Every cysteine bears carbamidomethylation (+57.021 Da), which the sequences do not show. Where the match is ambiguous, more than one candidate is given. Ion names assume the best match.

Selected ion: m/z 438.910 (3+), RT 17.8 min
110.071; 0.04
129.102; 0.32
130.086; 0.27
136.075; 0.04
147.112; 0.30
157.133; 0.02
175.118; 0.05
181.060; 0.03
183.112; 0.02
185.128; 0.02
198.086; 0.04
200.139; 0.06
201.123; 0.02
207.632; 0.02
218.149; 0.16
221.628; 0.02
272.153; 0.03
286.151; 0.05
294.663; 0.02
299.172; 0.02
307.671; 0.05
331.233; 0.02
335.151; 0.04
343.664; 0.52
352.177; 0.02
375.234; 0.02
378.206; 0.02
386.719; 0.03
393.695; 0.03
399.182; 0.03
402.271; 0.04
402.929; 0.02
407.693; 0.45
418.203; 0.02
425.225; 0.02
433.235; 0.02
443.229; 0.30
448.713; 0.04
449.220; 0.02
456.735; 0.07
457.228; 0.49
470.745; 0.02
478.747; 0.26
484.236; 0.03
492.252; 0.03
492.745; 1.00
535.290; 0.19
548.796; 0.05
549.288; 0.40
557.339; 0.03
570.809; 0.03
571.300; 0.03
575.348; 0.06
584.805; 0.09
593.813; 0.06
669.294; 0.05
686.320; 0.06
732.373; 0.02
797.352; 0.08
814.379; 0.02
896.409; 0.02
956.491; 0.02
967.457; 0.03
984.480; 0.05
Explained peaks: 147.11: y1 +K, 218.15: y2 +A, 331.23: y3 +L, 402.27: y4 +A, 221.63: b3(2+) +RRE, 286.15: b4(2+) +E, 686.32: b5 +D, 343.66: b5(2+), 814.38: b6 +Q, 407.69: b6(2+), 457.23: b7(2+) +V, 984.48: b8 +A, 492.75: b8(2+), 549.29: b9(2+) +L, 584.81: b10(2+) +A, 129.10: y1-H2O, 130.09: y1-NH3, 200.14: y2-H2O, 201.12: y2-NH3, 425.23: b3-NH3, 669.29: b5-NH3, 335.15: b5-NH3(2+), 797.35: b6-NH3, 399.18: b6-NH3(2+), 448.71: b7-NH3(2+), 967.46: b8-NH3, 484.24: b8-NH3(2+), 956.49: a8, 433.24: precursor-NH3(3+), 157.13: internal-AL-CO, 185.13: internal-AL, 299.17: internal-QVA
Putative IDs:
  RREEDQVALAK - 0.99
Formula: C54H95N19O19
Explained intensity: 74%
Backbone bonds with an ion: 8 of 10
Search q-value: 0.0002
Precursor neutral mass: 1313.708 Da

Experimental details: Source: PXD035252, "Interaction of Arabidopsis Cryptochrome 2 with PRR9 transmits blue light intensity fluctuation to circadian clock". Sampled organism(s): Arabidopsis thaliana. Enzymatic digestion was performed using trypsin. Acquired on Orbitrap Fusion Lumos with HCD.